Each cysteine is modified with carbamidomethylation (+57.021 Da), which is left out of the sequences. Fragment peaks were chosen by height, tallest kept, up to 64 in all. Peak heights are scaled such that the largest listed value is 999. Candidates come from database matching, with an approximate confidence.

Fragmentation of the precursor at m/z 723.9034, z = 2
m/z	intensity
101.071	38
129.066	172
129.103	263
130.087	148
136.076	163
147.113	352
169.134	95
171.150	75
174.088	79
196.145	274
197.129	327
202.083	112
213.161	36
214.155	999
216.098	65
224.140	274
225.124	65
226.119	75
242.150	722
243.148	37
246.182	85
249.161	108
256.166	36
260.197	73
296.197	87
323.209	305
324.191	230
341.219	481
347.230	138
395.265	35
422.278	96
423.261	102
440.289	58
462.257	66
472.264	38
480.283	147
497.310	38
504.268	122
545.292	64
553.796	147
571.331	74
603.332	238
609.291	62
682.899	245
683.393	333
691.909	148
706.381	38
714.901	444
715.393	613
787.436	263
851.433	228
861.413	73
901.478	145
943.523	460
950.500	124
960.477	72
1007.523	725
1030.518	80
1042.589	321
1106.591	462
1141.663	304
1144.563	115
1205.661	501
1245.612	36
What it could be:
#1 QIVVGVNKM(ox)DTVK, 99%
Mods: oxidation on M9; Error: +0.7 ppm; Explained intensity: 78%; Organism: Plasmodium falciparum; Precursor neutral mass: 1445.792 Da; Order not fixed by the main ion series: Q1-I2, N7-K8
Assignments:
mz,ion
101.071,a1
129.103,y1-H2O
130.087,y1-NH3
147.113,y1
213.161,internal-IV
214.155,a2
224.140,b2-H2O
225.124,b2-NH3
242.150,b2
243.148,internal-NK
246.182,y2
256.166,internal-VVG
323.209,b3-H2O
324.191,b3-NH3
341.219,b3
347.230,y3
422.278,b4-H2O
423.261,b4-NH3
440.289,b4
462.257,y4
472.264,y9-CH4SO++
480.283,b5-NH3
497.310,b5
504.268,y9++
545.292,y5-CH4SO
553.796,y10++
571.331,y11-CH4SO++
603.332,y11++
609.291,y5
691.909,p-CH4SO++
714.901,p-H2O++
715.393,p-NH3++
787.436,y7-CH4SO
851.433,y7
943.523,y9-CH4SO
950.500,y8
1007.523,y9
1042.589,y10-CH4SO
1106.591,y10
1141.663,y11-CH4SO
1205.661,y11

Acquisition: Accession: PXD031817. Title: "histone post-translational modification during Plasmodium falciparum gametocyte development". Sample organism: Plasmodium falciparum 3D7. Recorded for this sample: strain: 3D7; material: gametocytes; extract: acid-extracted histones, in-gel digest. Protease: trypsin. Mass spectrometer: Q Exactive Plus.